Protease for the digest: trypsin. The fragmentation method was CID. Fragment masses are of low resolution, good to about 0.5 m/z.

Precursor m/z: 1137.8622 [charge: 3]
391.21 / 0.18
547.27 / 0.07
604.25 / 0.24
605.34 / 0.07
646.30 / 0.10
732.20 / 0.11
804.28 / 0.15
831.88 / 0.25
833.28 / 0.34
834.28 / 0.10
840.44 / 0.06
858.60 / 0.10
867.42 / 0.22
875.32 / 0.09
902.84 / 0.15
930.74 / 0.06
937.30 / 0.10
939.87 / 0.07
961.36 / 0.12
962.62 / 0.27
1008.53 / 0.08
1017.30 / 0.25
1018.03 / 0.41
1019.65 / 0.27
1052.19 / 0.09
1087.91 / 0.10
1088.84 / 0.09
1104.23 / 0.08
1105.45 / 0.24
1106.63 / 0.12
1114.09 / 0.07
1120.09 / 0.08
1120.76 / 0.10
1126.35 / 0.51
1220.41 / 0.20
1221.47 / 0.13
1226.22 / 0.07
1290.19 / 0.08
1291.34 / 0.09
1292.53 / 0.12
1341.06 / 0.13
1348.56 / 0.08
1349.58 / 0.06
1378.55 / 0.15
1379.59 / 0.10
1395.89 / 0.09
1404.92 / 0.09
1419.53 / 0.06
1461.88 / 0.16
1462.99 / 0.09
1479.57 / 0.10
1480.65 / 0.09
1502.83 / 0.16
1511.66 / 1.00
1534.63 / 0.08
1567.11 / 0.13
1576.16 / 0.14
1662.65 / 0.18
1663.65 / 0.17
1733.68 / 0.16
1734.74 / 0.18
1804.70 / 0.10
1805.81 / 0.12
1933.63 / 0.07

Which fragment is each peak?
y3 = 391.21, y5 = 604.25, y6 = 732.20, y7 = 833.28, y8 = 961.36, y10 = 1105.45, y11 = 1220.41, y12 = 1291.34, y13 = 1378.55, y14 = 1479.57, y17(2+) = 875.32, y19(2+) = 939.87, b3 = 547.27, b4 = 646.30, b6 = 804.28, b8 = 962.62, b9 = 1019.65, b12 = 1348.56, b13 = 1419.53, b14 = 1534.63, b16 = 1662.65, b16(2+) = 831.88, b17 = 1733.68, b17(2+) = 867.42, b18 = 1804.70, b18(2+) = 902.84, b20(2+) = 1017.30, b26(2+) = 1290.19, b27(2+) = 1341.06, b28(2+) = 1404.92, b29(2+) = 1461.88, b30(2+) = 1511.66, b31(2+) = 1576.16, b17-18(2+) = 858.60, b20-18(2+) = 1008.53, b21-18(2+) = 1052.19, y5 isotope = 605.34, y7 isotope = 834.28, y10 isotope = 1106.63, y11 isotope = 1221.47, b12 isotope = 1349.58, y13 isotope = 1379.59, y14 isotope = 1480.65, b16 isotope = 1663.65, b17 isotope = 1734.74, b18 isotope = 1805.81

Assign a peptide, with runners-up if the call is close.
1. (tmt)-MADVGTSAGISEADGAAAQTSADGSQTQNVESR: confident, 99%